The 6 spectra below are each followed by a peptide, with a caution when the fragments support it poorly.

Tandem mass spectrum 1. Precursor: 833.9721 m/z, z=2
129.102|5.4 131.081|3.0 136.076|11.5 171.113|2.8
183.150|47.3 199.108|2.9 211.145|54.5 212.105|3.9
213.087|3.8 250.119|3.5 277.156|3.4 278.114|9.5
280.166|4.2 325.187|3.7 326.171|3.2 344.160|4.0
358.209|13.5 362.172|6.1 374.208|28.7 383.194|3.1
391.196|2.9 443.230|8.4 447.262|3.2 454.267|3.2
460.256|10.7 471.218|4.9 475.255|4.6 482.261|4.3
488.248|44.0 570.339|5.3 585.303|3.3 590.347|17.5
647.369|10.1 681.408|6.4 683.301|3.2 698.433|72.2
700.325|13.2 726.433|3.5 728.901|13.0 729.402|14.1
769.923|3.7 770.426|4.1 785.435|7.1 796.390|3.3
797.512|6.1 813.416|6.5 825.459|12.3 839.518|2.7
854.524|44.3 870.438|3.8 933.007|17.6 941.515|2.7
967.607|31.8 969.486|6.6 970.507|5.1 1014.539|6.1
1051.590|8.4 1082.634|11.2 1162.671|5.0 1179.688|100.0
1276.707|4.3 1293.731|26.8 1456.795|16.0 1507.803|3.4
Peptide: PLYNPDIGVPLGQRK
Match confidence: 99%
Peak identities:
129.102|5.4(y1-18) 131.081|3.0(n/a) 136.076|11.5(Imm-Y) 171.113|2.8(internal-IG)
183.150|47.3(a2) 199.108|2.9(n/a) 211.145|54.5(b2) 212.105|3.9(internal-NP)
213.087|3.8(internal-PD) 250.119|3.5(internal-YN-28) 277.156|3.4(internal-LY) 278.114|9.5(internal-YN)
280.166|4.2(n/a) 325.187|3.7(n/a) 326.171|3.2(internal-PDI) 344.160|4.0(n/a)
358.209|13.5(n/a) 362.172|6.1(n/a) 374.208|28.7(b3) 383.194|3.1(internal-PDIG)
391.196|2.9(internal-LYN) 443.230|8.4(n/a) 447.262|3.2(n/a) 454.267|3.2(n/a)
460.256|10.7(a4) 471.218|4.9(n/a) 475.255|4.6(n/a) 482.261|4.3(internal-PDIGV)
488.248|44.0(b4) 570.339|5.3(n/a) 585.303|3.3(b5) 590.347|17.5(y11^2)
647.369|10.1(y12^2) 681.408|6.4(y6-17) 683.301|3.2(b6-17) 698.433|72.2(y6)
700.325|13.2(b6) 726.433|3.5(n/a) 728.901|13.0(y13^2) 729.402|14.1(y13^2 13C)
769.923|3.7(n/a) 770.426|4.1(n/a) 785.435|7.1(y14^2) 796.390|3.3(b7-17)
797.512|6.1(n/a) 813.416|6.5(b7) 825.459|12.3(prec-17^2) 839.518|2.7(n/a)
854.524|44.3(y8) 870.438|3.8(b8) 933.007|17.6(n/a) 941.515|2.7(n/a)
967.607|31.8(y9) 969.486|6.6(n/a) 970.507|5.1(n/a) 1014.539|6.1(n/a)
1051.590|8.4(n/a) 1082.634|11.2(y10) 1162.671|5.0(y11-17) 1179.688|100.0(y11)
1276.707|4.3(y12-17) 1293.731|26.8(y12) 1456.795|16.0(y13) 1507.803|3.4(n/a)

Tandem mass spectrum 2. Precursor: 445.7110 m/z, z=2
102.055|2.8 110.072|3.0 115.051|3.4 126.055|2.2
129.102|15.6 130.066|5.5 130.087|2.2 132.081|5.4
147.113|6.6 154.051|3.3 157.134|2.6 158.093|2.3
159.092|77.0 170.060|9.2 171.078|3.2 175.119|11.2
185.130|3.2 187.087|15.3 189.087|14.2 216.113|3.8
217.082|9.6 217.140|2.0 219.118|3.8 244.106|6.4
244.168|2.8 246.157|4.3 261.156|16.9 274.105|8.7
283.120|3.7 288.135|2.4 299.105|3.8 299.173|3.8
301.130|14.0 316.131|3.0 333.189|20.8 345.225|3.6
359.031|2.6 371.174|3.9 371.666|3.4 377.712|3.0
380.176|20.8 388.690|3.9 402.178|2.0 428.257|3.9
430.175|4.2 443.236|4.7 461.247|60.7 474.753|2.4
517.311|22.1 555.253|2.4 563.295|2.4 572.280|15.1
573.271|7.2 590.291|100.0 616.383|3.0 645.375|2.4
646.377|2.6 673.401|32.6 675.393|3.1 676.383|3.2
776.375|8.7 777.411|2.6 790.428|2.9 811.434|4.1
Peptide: GGWEQSAR
Match confidence: 99%
Peak identities:
102.055|2.8(Imm-E) 110.072|3.0(n/a) 115.051|3.4(b2) 126.055|2.2(n/a)
129.102|15.6(n/a) 130.066|5.5(n/a) 130.087|2.2(n/a) 132.081|5.4(n/a)
147.113|6.6(n/a) 154.051|3.3(n/a) 157.134|2.6(n/a) 158.093|2.3(y1-17)
159.092|77.0(Imm-W) 170.060|9.2(n/a) 171.078|3.2(n/a) 175.119|11.2(y1)
185.130|3.2(n/a) 187.087|15.3(n/a) 189.087|14.2(n/a) 216.113|3.8(n/a)
217.082|9.6(n/a) 217.140|2.0(n/a) 219.118|3.8(n/a) 244.106|6.4(n/a)
244.168|2.8(n/a) 246.157|4.3(y2) 261.156|16.9(n/a) 274.105|8.7(n/a)
283.120|3.7(b3-18) 288.135|2.4(internal-WE-28) 299.105|3.8(n/a) 299.173|3.8(n/a)
301.130|14.0(b3) 316.131|3.0(internal-WE) 333.189|20.8(y3) 345.225|3.6(n/a)
359.031|2.6(n/a) 371.174|3.9(n/a) 371.666|3.4(n/a) 377.712|3.0(n/a)
380.176|20.8(y6-17^2) 388.690|3.9(y6^2) 402.178|2.0(a4) 428.257|3.9(n/a)
430.175|4.2(b4) 443.236|4.7(y4-18) 461.247|60.7(y4) 474.753|2.4(n/a)
517.311|22.1(n/a) 555.253|2.4(n/a) 563.295|2.4(n/a) 572.280|15.1(y5-18)
573.271|7.2(y5-17) 590.291|100.0(y5) 616.383|3.0(n/a) 645.375|2.4(n/a)
646.377|2.6(n/a) 673.401|32.6(n/a) 675.393|3.1(n/a) 676.383|3.2(n/a)
776.375|8.7(y6) 777.411|2.6(n/a) 790.428|2.9(n/a) 811.434|4.1(n/a)

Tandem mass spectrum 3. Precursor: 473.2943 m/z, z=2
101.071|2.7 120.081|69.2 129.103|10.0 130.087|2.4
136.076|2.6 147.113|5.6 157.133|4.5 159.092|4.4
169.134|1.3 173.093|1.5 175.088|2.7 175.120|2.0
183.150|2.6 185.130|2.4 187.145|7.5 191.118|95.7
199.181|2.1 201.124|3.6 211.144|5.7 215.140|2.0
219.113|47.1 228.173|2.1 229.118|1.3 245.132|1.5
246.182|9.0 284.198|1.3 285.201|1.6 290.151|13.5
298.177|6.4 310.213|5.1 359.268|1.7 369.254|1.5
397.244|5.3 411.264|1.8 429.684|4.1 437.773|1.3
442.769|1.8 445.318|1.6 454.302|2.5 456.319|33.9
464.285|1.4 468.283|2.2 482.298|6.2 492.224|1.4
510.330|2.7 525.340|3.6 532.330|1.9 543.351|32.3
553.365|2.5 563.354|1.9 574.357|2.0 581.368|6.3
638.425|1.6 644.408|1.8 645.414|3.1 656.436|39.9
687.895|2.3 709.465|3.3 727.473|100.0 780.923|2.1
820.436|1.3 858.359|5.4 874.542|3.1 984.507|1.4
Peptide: AFALSPLVK
Match confidence: 99%
Peak identities:
101.071|2.7(n/a) 120.081|69.2(Imm-F) 129.103|10.0(y1-18) 130.087|2.4(y1-17)
136.076|2.6(n/a) 147.113|5.6(y1) 157.133|4.5(internal-AL-28) 159.092|4.4(n/a)
169.134|1.3(n/a) 173.093|1.5(n/a) 175.088|2.7(n/a) 175.120|2.0(n/a)
183.150|2.6(internal-PL-28) 185.130|2.4(internal-AL) 187.145|7.5(n/a) 191.118|95.7(a2)
199.181|2.1(n/a) 201.124|3.6(internal-LS) 211.144|5.7(internal-PL) 215.140|2.0(n/a)
219.113|47.1(b2) 228.173|2.1(y2-18) 229.118|1.3(n/a) 245.132|1.5(n/a)
246.182|9.0(y2) 284.198|1.3(n/a) 285.201|1.6(n/a) 290.151|13.5(b3)
298.177|6.4(internal-LSP) 310.213|5.1(internal-PLV) 359.268|1.7(y3) 369.254|1.5(n/a)
397.244|5.3(internal-SPLV) 411.264|1.8(internal-LSPL) 429.684|4.1(n/a) 437.773|1.3(y8^2)
442.769|1.8(n/a) 445.318|1.6(n/a) 454.302|2.5(n/a) 456.319|33.9(y4)
464.285|1.4(prec-18^2) 468.283|2.2(n/a) 482.298|6.2(n/a) 492.224|1.4(n/a)
510.330|2.7(n/a) 525.340|3.6(y5-18) 532.330|1.9(n/a) 543.351|32.3(y5)
553.365|2.5(n/a) 563.354|1.9(n/a) 574.357|2.0(n/a) 581.368|6.3(n/a)
638.425|1.6(y6-18) 644.408|1.8(n/a) 645.414|3.1(n/a) 656.436|39.9(y6)
687.895|2.3(n/a) 709.465|3.3(y7-18) 727.473|100.0(y7) 780.923|2.1(n/a)
820.436|1.3(n/a) 858.359|5.4(n/a) 874.542|3.1(y8) 984.507|1.4(n/a)

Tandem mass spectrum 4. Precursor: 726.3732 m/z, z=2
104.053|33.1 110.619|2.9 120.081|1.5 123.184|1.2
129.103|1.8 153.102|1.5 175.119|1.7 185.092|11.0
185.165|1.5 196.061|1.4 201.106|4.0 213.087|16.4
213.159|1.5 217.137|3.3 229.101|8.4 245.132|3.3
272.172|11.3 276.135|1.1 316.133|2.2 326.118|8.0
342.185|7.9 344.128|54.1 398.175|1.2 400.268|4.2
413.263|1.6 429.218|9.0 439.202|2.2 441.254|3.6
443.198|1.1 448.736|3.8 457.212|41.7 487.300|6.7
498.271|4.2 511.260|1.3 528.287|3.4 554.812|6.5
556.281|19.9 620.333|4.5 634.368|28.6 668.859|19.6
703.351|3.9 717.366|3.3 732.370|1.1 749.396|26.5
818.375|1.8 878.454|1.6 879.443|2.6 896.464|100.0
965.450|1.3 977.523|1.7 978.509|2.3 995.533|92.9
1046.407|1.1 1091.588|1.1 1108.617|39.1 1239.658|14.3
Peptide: DPMLVFDFSKPR
Match confidence: 99%
Peak identities:
104.053|33.1(Imm-M) 110.619|2.9(n/a) 120.081|1.5(Imm-F) 123.184|1.2(n/a)
129.103|1.8(n/a) 153.102|1.5(n/a) 175.119|1.7(y1) 185.092|11.0(a2)
185.165|1.5(internal-LV-28) 196.061|1.4(n/a) 201.106|4.0(internal-PM-28) 213.087|16.4(b2)
213.159|1.5(internal-LV) 217.137|3.3(internal-ML-28) 229.101|8.4(internal-PM) 245.132|3.3(internal-ML)
272.172|11.3(y2) 276.135|1.1(n/a) 316.133|2.2(a3) 326.118|8.0(b3-18)
342.185|7.9(internal-PML) 344.128|54.1(b3) 398.175|1.2(n/a) 400.268|4.2(y3)
413.263|1.6(n/a) 429.218|9.0(a4) 439.202|2.2(b4-18) 441.254|3.6(internal-PMLV)
443.198|1.1(n/a) 448.736|3.8(y7^2) 457.212|41.7(b4) 487.300|6.7(y4)
498.271|4.2(y8^2) 511.260|1.3(n/a) 528.287|3.4(a5) 554.812|6.5(y9^2)
556.281|19.9(b5) 620.333|4.5(y10^2) 634.368|28.6(y5) 668.859|19.6(y11^2)
703.351|3.9(b6) 717.366|3.3(prec-18^2) 732.370|1.1(y6-17) 749.396|26.5(y6)
818.375|1.8(b7) 878.454|1.6(y7-18) 879.443|2.6(y7-17) 896.464|100.0(y7)
965.450|1.3(b8) 977.523|1.7(y8-18) 978.509|2.3(y8-17) 995.533|92.9(y8)
1046.407|1.1(n/a) 1091.588|1.1(y9-17) 1108.617|39.1(y9) 1239.658|14.3(y10)

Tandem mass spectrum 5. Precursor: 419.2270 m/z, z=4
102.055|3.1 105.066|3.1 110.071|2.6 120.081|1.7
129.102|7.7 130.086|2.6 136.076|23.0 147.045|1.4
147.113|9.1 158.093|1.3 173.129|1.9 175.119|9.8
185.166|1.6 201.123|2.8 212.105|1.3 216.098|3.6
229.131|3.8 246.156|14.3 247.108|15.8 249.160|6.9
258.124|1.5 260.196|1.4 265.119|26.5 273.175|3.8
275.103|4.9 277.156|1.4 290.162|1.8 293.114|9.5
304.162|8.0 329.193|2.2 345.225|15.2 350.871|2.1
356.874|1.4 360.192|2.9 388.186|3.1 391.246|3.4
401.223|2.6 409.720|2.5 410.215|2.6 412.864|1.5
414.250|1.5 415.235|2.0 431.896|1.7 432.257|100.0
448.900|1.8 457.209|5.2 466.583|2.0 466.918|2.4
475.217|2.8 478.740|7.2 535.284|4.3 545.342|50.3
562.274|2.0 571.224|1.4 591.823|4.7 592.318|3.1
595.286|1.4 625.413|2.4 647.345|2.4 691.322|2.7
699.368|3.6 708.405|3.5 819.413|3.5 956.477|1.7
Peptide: YLSQILHKEYHSR
Match confidence: 50%
Alternative assignments: YLSQLLHKEYHSR (prob. 50%)
Peak identities, assuming the first:
102.055|3.1(Imm-E) 105.066|3.1(n/a) 110.071|2.6(Imm-H) 120.081|1.7(n/a)
129.102|7.7(n/a) 130.086|2.6(n/a) 136.076|23.0(Imm-Y) 147.045|1.4(n/a)
147.113|9.1(n/a) 158.093|1.3(y1-17) 173.129|1.9(n/a) 175.119|9.8(y1)
185.166|1.6(n/a) 201.123|2.8(n/a) 212.105|1.3(n/a) 216.098|3.6(n/a)
229.131|3.8(n/a) 246.156|14.3(n/a) 247.108|15.8(n/a) 249.160|6.9(a2)
258.124|1.5(n/a) 260.196|1.4(n/a) 265.119|26.5(n/a) 273.175|3.8(n/a)
275.103|4.9(n/a) 277.156|1.4(b2) 290.162|1.8(n/a) 293.114|9.5(n/a)
304.162|8.0(n/a) 329.193|2.2(n/a) 345.225|15.2(n/a) 350.871|2.1(n/a)
356.874|1.4(n/a) 360.192|2.9(n/a) 388.186|3.1(n/a) 391.246|3.4(n/a)
401.223|2.6(n/a) 409.720|2.5(n/a) 410.215|2.6(y6^2) 412.864|1.5(n/a)
414.250|1.5(n/a) 415.235|2.0(n/a) 431.896|1.7(n/a) 432.257|100.0(n/a)
448.900|1.8(n/a) 457.209|5.2(n/a) 466.583|2.0(y11^3) 466.918|2.4(y11^3 13C)
475.217|2.8(b4-17) 478.740|7.2(y7^2) 535.284|4.3(y8^2) 545.342|50.3(n/a)
562.274|2.0(y4) 571.224|1.4(n/a) 591.823|4.7(y9^2) 592.318|3.1(n/a)
595.286|1.4(n/a) 625.413|2.4(n/a) 647.345|2.4(y10-17^2) 691.322|2.7(y5)
699.368|3.6(y11^2) 708.405|3.5(n/a) 819.413|3.5(y6) 956.477|1.7(y7)

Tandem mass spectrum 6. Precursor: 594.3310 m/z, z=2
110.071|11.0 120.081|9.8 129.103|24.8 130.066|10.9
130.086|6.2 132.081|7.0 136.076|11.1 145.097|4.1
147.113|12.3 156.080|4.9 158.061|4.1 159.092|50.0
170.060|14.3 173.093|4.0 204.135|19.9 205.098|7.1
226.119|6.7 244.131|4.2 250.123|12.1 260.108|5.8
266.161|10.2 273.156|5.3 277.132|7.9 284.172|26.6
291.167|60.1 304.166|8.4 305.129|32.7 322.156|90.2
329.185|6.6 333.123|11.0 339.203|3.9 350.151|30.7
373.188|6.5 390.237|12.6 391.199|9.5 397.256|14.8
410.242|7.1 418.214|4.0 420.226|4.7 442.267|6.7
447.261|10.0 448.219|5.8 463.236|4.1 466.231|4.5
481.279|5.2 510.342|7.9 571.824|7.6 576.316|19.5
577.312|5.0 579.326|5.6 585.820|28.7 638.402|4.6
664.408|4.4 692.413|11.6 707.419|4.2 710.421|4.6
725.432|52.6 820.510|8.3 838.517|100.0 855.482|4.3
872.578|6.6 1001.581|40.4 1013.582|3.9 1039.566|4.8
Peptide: WYLSQILHK
Match confidence: 50%
Alternative assignments: WYLSQLLHK (prob. 50%)
Peak identities, assuming the first:
110.071|11.0(Imm-H) 120.081|9.8(n/a) 129.103|24.8(y1-18) 130.066|10.9(n/a)
130.086|6.2(y1-17) 132.081|7.0(n/a) 136.076|11.1(Imm-Y) 145.097|4.1(n/a)
147.113|12.3(y1) 156.080|4.9(n/a) 158.061|4.1(n/a) 159.092|50.0(Imm-W)
170.060|14.3(n/a) 173.093|4.0(n/a) 204.135|19.9(n/a) 205.098|7.1(n/a)
226.119|6.7(n/a) 244.131|4.2(n/a) 250.123|12.1(n/a) 260.108|5.8(n/a)
266.161|10.2(y2-18) 273.156|5.3(n/a) 277.132|7.9(n/a) 284.172|26.6(y2)
291.167|60.1(n/a) 304.166|8.4(n/a) 305.129|32.7(n/a) 322.156|90.2(a2)
329.185|6.6(internal-LSQ) 333.123|11.0(n/a) 339.203|3.9(n/a) 350.151|30.7(b2)
373.188|6.5(n/a) 390.237|12.6(n/a) 391.199|9.5(n/a) 397.256|14.8(y3)
410.242|7.1(n/a) 418.214|4.0(n/a) 420.226|4.7(n/a) 442.267|6.7(internal-LSQI)
447.261|10.0(n/a) 448.219|5.8(n/a) 463.236|4.1(b3) 466.231|4.5(n/a)
481.279|5.2(n/a) 510.342|7.9(y4) 571.824|7.6(n/a) 576.316|19.5(n/a)
577.312|5.0(n/a) 579.326|5.6(n/a) 585.820|28.7(prec-17^2) 638.402|4.6(y5)
664.408|4.4(n/a) 692.413|11.6(n/a) 707.419|4.2(y6-18) 710.421|4.6(n/a)
725.432|52.6(y6) 820.510|8.3(y7-18) 838.517|100.0(y7) 855.482|4.3(n/a)
872.578|6.6(n/a) 1001.581|40.4(y8) 1013.582|3.9(n/a) 1039.566|4.8(n/a)

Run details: Species in the dataset: Nitratidesulfovibrio vulgaris str. Hildenborough and Methanococcus maripaludis S2. Conditions of this sample: treatment: monoculture; material: whole cells; medium: CCMA medium, anaerobic, 37 °C; time: stationary phase. Digested with trypsin. Peptides were fragmented with HCD and the spectra were recorded on Orbitrap Exploris 480.